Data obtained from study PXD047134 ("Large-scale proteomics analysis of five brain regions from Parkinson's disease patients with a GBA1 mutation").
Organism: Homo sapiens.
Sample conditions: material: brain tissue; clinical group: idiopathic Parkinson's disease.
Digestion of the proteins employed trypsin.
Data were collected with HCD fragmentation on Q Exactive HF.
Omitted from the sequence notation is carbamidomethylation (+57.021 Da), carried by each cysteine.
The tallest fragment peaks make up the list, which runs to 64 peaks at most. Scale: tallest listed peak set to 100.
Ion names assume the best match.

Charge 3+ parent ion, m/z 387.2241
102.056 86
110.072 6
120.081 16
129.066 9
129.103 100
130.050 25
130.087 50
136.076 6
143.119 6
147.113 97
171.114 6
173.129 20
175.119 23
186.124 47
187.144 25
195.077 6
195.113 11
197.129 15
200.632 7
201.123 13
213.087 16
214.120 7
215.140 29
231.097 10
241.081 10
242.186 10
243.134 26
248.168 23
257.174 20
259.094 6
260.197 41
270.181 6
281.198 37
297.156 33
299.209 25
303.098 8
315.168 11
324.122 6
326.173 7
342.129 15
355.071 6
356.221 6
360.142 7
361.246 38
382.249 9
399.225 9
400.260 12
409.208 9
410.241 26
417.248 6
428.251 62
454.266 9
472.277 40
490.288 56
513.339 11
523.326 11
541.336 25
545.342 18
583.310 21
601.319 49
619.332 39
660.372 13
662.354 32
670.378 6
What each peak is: 147.113 y1+, 260.197 y2+, 361.246 y3+, 490.288 y4+, 619.332 y5+, 186.124 b2+, 299.209 b3+, 428.251 b4+, 541.336 b5+, 670.378 b6+, 129.103 y1-H2O+, 130.087 y1-NH3+, 242.186 y2-H2O+, 472.277 y4-H2O+, 601.319 y5-H2O+, 281.198 b3-H2O+, 410.241 b4-H2O+, 523.326 b5-H2O+, 513.339 a5+, 187.144 internal TI-CO, 197.129 internal TI-H2O, 213.087 internal ET-H2O, 215.140 internal TI, 231.097 internal ET, 241.081 internal EE-H2O, 243.134 internal IE, 259.094 internal EE, 342.129 internal EET-H2O, 356.221 internal IEL, 360.142 internal EET, 102.056 E immonium
First choice: GKIELEETIK (prob. 0.99)
Mods: none; Theoretical neutral mass: 1158.6496 Da; Mass error: +0.7 ppm; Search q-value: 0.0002; From protein: NADH dehydrogenase [ubiquinone] 1 alpha subcomplex subunit 6 (NDUFA6, P56556); Location: 86-95; Precursor neutral mass: 1158.650 Da; Order not fixed by the main ion series: G1-K2